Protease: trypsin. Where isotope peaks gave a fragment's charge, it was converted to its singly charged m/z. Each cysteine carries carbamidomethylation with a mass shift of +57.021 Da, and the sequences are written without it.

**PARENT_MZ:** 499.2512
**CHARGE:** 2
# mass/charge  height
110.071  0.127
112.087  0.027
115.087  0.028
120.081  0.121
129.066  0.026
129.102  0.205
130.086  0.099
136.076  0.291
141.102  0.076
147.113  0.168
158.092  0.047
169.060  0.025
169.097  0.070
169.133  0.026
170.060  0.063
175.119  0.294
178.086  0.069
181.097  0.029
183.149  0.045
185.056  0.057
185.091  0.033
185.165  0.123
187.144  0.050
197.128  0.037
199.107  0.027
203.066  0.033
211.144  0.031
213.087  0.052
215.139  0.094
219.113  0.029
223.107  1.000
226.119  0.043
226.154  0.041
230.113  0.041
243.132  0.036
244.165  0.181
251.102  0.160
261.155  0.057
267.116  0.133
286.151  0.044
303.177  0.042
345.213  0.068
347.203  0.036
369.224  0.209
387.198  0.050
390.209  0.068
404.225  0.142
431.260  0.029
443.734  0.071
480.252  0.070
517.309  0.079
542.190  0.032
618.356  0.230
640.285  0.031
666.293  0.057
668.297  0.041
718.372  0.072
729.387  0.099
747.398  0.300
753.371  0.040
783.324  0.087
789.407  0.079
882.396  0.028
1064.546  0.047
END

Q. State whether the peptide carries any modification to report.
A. Modifications to report: none.

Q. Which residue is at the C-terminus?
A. Arginine (R).

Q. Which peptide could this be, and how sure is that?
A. SYETITQR
Match confidence: very high, 99%

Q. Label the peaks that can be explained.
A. a(2) (223.107), y(6) (747.398), y(1) (175.119), Y immonium (136.076), y(5) (618.356), b(2) (251.102), y(3) (404.225), y(6)-H2O (729.387), int. TI (215.139), y(4) (517.309), y(3)-NH3 (387.198), int. TI-CO (187.144), y(1)-NH3 (158.092), y(2)-NH3 (286.151), y(2) (303.177), int. TQ (230.113), int. TI-H2O (197.128), R-NH3 immonium (112.087)

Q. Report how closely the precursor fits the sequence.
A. +0.2 ppm, based on a calculated m/z of 499.2511.

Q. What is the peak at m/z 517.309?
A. For m/z 517.309, the assignment is y(4): the last 4 residues (ITQR), charge 1+.

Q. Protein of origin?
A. DNA-directed RNA polymerase III subunit RPC5 (LOC118264291, A0A2H1VIS8, Spodoptera frugiperda), residues 197 to 204.

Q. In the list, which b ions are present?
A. b2.